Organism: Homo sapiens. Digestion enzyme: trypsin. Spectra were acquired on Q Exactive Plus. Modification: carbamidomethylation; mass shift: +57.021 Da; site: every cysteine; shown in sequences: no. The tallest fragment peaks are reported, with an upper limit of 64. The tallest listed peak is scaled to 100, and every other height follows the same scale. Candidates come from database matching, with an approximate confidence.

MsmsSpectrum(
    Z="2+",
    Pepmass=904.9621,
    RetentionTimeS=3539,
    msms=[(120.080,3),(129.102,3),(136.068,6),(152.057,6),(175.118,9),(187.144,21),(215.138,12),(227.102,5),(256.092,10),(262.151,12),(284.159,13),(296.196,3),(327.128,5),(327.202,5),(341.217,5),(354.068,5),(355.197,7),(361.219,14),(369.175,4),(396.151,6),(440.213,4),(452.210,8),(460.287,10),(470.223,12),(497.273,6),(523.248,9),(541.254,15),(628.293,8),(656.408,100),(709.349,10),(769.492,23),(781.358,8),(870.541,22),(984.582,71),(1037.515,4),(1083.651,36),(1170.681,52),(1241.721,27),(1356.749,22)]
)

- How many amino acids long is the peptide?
  The peptide has 17 residues.

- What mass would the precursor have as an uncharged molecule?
  Take the m/z, subtract 1.00728, multiply what remains by 2, and you get 1807.910 Da.

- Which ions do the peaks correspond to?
  * 175.118 = y1
* 262.151 = y2
* 361.219 = y3
* 460.287 = y4
* 656.408 = y6
* 769.492 = y7
* 870.541 = y8
* 984.582 = y9
* 1083.651 = y10
* 1170.681 = y11
* 1241.721 = y12
* 1356.749 = y13
* 215.138 = b2
* 284.159 = b3-H3PO4
* 355.197 = b4-H3PO4
* 470.223 = b5-H3PO4
* 628.293 = b7-H3PO4
* 187.144 = a2
* 296.196 = int. PVV
* 354.068 = int. S[+79.9663]AD

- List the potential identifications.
  TLS[+79.9663]ADASVNTLPVVVSR [0.95]; else T[+79.9663]LSADASVNTLPVVVSR [0.05]
Localization is not certain.

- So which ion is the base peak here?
  Peak m/z 656.408 -> y6: the last 6 residues (PVVVSR), charge 1+.

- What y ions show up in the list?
  y1, y2, y3, y4, y6, y7, y8, y9, y10, y11, y12 and y13.

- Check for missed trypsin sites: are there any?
  No.

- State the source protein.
  La-related protein 4B (LARP4B, Q92615), residues 566 to 582.